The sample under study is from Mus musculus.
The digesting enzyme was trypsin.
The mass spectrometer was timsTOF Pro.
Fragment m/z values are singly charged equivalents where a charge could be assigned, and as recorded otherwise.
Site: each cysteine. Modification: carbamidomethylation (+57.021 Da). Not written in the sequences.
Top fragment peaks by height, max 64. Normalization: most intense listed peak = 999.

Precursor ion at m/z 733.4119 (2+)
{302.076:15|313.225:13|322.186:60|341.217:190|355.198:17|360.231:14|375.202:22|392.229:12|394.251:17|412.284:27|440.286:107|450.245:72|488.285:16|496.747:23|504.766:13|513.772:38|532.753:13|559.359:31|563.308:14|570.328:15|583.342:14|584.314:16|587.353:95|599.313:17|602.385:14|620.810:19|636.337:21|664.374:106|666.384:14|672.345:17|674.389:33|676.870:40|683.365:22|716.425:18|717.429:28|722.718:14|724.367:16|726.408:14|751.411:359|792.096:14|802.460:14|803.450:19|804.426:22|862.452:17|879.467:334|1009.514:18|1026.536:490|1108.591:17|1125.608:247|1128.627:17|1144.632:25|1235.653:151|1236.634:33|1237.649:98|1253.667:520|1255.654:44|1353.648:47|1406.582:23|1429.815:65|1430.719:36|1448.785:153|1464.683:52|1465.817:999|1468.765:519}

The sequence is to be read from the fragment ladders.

Since the precursor at m/z 733.4119 has charge 2+, its neutral mass is 1464.809 Da.

With water plus a proton (19.018) as the starting point, the y ladder from the C-terminus reads:
y2 322.186: +303.168 = a gap that fits F + R (order open)
y3 450.245: +128.059 = Q
y ion 664.374: +214.129 = a gap that fits L/I + T (order open)
y ion 751.411: +87.037 = S
y ion 879.467: +128.056 = Q
y ion 1026.536: +147.069 = F
y ion 1125.608: +99.072 = V
y ion 1253.667: +128.059 = Q
From the final y ion to the full peptide (MH+): 212.15 = a gap that fits L/I + V (order open)

With a proton (1.007) as the starting point, the b ladder from the N-terminus reads:
b ion 341.217: +340.210 = a stretch of undetermined residues
b ion 440.286: +99.069 = V
b ion 587.353: +147.067 = F
b ion 1144.632: +557.279 = a stretch of undetermined residues
From the final b ion to the whole peptide (MH+ minus water): 303.17 = a gap that fits F + R (order open)

Together the steps give [gap 212.15]QVFQS[gap 214.129]Q[gap 303.168], with each open stretch written as its mass.

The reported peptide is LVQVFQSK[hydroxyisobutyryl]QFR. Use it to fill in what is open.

LV weighs 212.152, for the gap of 212.15.
K[hydroxyisobutyryl] weighs 214.132, for the gap of 214.129.
FR weighs 303.170, for the gap of 303.168.
Calculated mass 1464.809 Da; observed 1464.809 Da.

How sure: 90%
Marked peaks:
parent	1465.817
y9	1253.667
y7	1026.536
y5	751.411
y6	879.467
y8	1125.608
b3	341.217
y9-H2O	1235.653
b4	440.286
y4	664.374
b5	587.353
y3	450.245
y2	322.186
y10++	676.870
y7++	513.772
y9-NH3	1236.634
a5	559.359
b9	1144.632
int. QVF	375.202
y7-NH3	1009.514
y6-NH3	862.452
y8-NH3	1108.591
b5-NH3	570.328
y8++	563.308
a3	313.225
y7-H2O++	504.766